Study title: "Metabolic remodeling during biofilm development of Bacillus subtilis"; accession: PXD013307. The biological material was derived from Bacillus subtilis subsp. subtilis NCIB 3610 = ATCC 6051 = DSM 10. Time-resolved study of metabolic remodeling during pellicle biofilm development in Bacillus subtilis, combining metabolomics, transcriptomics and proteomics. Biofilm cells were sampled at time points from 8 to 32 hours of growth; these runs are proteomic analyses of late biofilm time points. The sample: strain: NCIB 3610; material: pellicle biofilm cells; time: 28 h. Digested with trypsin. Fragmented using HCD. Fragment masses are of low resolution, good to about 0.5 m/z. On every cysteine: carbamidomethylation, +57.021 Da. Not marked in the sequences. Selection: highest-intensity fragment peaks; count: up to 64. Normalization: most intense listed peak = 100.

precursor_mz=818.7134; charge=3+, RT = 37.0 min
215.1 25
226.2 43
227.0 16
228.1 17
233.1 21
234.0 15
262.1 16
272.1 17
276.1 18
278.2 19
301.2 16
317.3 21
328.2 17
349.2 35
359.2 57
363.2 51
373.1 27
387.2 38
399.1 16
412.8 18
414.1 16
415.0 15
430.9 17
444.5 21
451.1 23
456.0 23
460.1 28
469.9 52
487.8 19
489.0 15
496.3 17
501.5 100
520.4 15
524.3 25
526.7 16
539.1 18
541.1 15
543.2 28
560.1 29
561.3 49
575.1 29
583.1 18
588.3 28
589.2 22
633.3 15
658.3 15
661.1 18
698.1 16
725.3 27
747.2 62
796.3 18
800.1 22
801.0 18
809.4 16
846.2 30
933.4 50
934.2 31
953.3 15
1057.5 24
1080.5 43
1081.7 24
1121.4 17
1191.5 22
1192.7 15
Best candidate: RFM(+15.99)HHYNFPQFSVGETGPMR (prob. 99%)
Formula: C110H156N32O29S2 | Theoretical neutral mass: 2453.1157 Da | Precursor error: +1.1 ppm | Share of listed intensity explained: 41% | Backbone bonds with an ion: 11 of 19 | Protein match: Polyribonucleotide nucleotidyltransferase (pnp, P50849)
Fragment ions: b3^2 226.2; a2 276.1; b5^2 363.2; b3 451.1; y4 460.1; b7^2 501.5; y10^2 541.1; y5-H2O 543.2; y5 561.3; b8^2 575.1; b4 588.3; b5 725.3; y7 747.2; y8 846.2; y9 933.4; y9 isotope 934.2; y10 1080.5; y10 isotope 1081.7